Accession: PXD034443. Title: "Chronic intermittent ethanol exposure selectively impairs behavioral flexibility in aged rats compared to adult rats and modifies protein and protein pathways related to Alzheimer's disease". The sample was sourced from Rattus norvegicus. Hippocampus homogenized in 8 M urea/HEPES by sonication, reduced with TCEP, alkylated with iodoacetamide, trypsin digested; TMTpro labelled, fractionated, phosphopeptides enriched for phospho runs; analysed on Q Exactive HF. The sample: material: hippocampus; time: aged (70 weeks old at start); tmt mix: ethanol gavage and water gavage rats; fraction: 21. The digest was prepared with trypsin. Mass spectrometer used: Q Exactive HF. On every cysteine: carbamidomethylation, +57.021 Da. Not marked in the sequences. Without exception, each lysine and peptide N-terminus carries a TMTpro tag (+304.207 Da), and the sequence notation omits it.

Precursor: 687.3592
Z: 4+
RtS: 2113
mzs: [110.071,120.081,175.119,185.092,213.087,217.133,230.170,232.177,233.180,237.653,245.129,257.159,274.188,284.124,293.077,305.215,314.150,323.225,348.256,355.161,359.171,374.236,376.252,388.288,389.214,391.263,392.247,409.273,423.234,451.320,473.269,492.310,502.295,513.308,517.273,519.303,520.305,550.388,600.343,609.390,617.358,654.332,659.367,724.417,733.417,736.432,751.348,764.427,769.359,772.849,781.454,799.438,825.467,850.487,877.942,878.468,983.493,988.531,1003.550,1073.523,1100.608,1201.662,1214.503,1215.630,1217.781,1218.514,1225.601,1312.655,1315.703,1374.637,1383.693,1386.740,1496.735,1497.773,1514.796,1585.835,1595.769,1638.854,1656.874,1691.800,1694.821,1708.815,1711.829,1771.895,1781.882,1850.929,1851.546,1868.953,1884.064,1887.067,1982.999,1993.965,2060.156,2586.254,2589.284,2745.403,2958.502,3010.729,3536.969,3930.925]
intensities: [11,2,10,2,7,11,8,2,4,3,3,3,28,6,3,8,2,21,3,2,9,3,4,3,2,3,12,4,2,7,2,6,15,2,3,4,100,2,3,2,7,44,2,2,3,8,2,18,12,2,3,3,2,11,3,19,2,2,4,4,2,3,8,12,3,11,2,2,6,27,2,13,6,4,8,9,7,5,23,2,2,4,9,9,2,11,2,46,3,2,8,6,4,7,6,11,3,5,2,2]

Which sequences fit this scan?
SQPFNPDAAQANKN(deam)HQDVR
Probability: 99%

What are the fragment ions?
520.305 [b2], 1868.953 [y14], 654.332 [y5], 274.188 [y2], 1656.874 [y12], 878.468 [b5], 764.427 [b4], 502.295 [b2-H2O], 1386.740 [y9], 769.359 [y6], 392.247 [b1], 217.133 [int. PF-CO], 1850.929 [y14-H2O], 110.071 [H immonium], 175.119 [y1], 1771.895 [y13], 1585.835 [y11], 359.171 [int. PFN], 1982.999 [y15], 1514.796 [y10], 736.432 [a4], 305.215 [intact tag], 617.358 [b3], 213.087 [int. PD], 1315.703 [y8], 284.124 [int. PDA], 492.310 [a2], 1638.854 [y12-H2O], 1497.773 [y10-NH3], 1073.523 [b7-NH3], 517.273 [y4], 799.438 [int. NKN(deam)H], 257.159 [y2-NH3], 733.417 [int. ANKN(deam)], 1201.662 [y7], 245.129 [int. PF], 877.942 [y13-NH3 2+], 355.161 [int. PDAA], 751.348 [y6-H2O], 389.214 [y3], 185.092 [int. PD-CO], 120.081 [F immonium], 983.493 [y15-NH3 2+]

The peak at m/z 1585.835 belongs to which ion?
That peak, m/z 1585.835, is y11: the last 11 residues (AQANKNHQDVR), charge 1+.